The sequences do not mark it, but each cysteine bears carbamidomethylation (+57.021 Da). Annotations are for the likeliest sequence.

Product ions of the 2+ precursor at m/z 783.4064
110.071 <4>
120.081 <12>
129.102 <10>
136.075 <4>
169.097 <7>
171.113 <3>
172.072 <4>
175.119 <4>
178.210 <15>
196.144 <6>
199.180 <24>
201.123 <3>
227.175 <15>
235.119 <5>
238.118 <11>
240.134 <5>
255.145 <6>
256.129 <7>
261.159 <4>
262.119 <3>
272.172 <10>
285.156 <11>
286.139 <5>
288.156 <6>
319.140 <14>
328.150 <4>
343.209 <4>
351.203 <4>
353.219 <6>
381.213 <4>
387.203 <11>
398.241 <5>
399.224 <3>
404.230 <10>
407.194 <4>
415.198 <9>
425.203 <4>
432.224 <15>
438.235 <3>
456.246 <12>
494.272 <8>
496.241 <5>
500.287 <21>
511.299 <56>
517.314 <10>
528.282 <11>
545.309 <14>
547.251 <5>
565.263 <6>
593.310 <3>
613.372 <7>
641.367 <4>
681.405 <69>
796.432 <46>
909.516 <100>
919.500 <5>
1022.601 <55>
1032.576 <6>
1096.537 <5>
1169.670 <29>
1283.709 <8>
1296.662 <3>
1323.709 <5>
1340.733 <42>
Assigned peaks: no ion series assigned
Likeliest peptide: not identified
Precursor neutral mass: 1564.798 Da

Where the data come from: The sample is from Borreliella burgdorferi.